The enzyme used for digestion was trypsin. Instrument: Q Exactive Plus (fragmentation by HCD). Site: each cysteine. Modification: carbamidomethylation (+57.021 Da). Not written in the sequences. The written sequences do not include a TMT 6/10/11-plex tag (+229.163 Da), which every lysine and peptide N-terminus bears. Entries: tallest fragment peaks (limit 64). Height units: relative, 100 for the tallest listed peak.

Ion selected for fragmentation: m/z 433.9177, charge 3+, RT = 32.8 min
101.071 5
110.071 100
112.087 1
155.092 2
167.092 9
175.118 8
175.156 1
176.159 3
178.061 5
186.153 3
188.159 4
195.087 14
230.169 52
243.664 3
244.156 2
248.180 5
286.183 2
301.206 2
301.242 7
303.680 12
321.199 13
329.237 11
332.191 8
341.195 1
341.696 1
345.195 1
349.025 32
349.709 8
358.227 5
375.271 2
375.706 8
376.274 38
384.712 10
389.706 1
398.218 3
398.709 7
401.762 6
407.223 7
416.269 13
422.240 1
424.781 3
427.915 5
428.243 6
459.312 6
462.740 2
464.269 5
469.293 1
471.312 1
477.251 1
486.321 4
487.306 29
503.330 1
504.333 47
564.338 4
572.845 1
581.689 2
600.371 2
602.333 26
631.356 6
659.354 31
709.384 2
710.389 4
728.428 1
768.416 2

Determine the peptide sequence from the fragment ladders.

At charge 3+, a precursor m/z of 433.9177 gives a neutral mass of 1298.731 Da.

b series | from N-terminus | start H+ (1.007):
b1 329.237: +328.230 = V with the terminal +229.16
b2 416.269: +87.032 = S
b3 487.306: +71.037 = A
b4 602.333: +115.027 = perhaps D
b5 659.354: +57.021 = G
Spacing between the final b ion and MH+ minus water: 622.37 = an unassigned stretch

Result: VSA<115.027>G<622.37>, incomplete where a mass is shown.

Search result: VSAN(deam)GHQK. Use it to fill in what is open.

N(deam) accounts for the 115.027 gap (calc. 115.027).
HQK(tmt) accounts for the 622.37 gap (calc. 622.375).
Its calculated mass is 1298.735 Da, and the precursor gives 1298.731.

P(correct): 99%
Fragment ions: 376.27: y1; 504.33: y2; 321.20: y3++; 349.71: y4++; 407.22: y5++; 329.24: b1; 416.27: b2; 487.31: b3; 602.33: b4; 659.35: b5; 398.71: b6++; 462.74: b7++; 486.32: y2-H2O; 244.16: y2-NH3++; 341.20: y4-NH3++; 477.25: y7-H2O++; 469.29: b3-H2O; 389.71: b6-H2O++; 301.24: a1; 459.31: a3; 631.36: a5; 427.92: precursor-H2O+++; 428.24: precursor-NH3+++; 167.09: GH-CO internal; 195.09: GH internal; 101.07: Q immonium; 110.07: H immonium; 230.17: tag ion